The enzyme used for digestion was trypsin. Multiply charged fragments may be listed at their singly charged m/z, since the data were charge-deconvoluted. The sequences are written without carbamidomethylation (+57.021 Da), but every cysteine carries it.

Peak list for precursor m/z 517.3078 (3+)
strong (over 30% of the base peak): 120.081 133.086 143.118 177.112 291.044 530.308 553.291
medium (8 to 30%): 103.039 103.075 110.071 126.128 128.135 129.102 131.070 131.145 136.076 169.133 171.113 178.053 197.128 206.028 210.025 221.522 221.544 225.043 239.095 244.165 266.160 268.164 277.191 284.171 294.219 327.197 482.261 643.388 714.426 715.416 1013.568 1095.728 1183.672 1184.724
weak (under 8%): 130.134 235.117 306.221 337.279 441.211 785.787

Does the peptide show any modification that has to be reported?
No modifications to list.

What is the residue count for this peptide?
Its length is 15 residues.

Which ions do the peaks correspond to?
143.118 -> a2+; 120.081 -> immonium F; 530.308 -> y4+; 553.291 -> int(PVAVDA); 1013.568 -> y9+; 110.071 -> immonium H; 284.171 -> y2+; 714.426 -> y6+; 268.164 -> b3+; 171.113 -> b2+; 643.388 -> y5+; 1183.672 -> y11+; 129.102 -> y1-H2O+; 266.160 -> y2-H2O+; 482.261 -> int(PVAVD)

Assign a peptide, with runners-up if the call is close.
AVPVAVDALAIFVHK - 99%

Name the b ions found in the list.
b2 and b3.

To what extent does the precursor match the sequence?
That is an error of -0.8 ppm, since the calculated m/z is 517.3082.

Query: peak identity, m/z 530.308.
mz=530.308; ion=y4+; description=the last 4 residues (FVHK), charge 1+